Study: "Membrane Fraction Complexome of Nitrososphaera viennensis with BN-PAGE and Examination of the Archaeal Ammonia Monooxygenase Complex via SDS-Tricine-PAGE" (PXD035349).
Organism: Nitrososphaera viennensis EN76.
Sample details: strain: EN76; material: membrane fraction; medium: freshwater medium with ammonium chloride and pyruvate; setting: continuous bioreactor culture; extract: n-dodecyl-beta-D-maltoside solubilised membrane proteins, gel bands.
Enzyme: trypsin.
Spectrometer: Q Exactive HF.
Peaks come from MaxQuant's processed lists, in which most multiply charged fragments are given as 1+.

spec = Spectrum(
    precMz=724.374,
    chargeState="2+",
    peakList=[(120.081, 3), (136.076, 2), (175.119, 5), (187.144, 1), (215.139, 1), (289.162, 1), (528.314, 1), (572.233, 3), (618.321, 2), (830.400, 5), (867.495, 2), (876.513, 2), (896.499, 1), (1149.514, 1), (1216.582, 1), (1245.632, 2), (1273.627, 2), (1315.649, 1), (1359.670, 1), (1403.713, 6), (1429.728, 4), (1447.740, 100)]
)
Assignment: ITYGDVSTSITLR plus a sodium ion in place of a proton (+21.982 Da), site not determined
Assignment confidence: 40%
Matched peaks:
mz,ion
175.119,y1 +R
876.513,y8
215.139,b2 +IT
572.233,b5 +YGD(+21.98)
1273.627,b12
1216.582,y11-NH3
187.144,a2
1245.632,a12
1447.740,precursor
136.076,imm. Y